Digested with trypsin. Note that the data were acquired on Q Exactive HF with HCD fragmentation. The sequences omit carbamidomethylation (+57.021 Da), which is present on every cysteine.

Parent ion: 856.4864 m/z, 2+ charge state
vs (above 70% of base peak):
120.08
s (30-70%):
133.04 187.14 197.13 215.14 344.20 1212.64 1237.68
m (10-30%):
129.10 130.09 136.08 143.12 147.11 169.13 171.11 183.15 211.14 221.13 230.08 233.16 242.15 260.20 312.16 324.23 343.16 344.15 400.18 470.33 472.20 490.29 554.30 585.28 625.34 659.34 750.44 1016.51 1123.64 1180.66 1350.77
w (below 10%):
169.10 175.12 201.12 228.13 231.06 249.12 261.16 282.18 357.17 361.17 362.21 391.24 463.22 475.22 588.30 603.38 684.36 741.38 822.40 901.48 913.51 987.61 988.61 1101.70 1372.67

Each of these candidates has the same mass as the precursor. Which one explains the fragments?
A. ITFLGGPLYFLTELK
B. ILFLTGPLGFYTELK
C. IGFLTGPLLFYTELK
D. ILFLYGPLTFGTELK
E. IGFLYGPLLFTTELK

A.

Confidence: very high
Identified fragments: 147.11 = y1 | 260.20 = y2 | 490.29 = y4 | 603.38 = y5 | 750.44 = y6 | 913.51 = y7 | 1123.64 = y9 | 1180.66 = y10 | 1237.68 = y11 | 1350.77 = y12 | 215.14 = b2 | 362.21 = b3 | 129.10 = y1-H2O | 130.09 = y1-NH3 | 197.13 = b2-H2O | 344.20 = b3-H2O | 187.14 = a2 | 143.12 = int. LG-CO | 171.11 = int. LG | 183.15 = int. PL-CO | 211.14 = int. PL | 221.13 = int. TF-CO | 228.13 = int. LGG | 233.16 = int. FL-CO | 249.12 = int. TF | 261.16 = int. FL | 120.08 = immonium F | 136.08 = immonium Y
Apparently also in the isolation window: NDIQIVGINDLCPVDYLAYMLK, charge 3, m/z 856.43; its peaks: 230.08 = b2 | 343.16 = b3 | 391.24 = y3 | 554.30 = y4 | 625.34 = y5 | 901.48 = y7 | 1016.51 = y8 | 1212.64 = y10 | 1372.67 = y11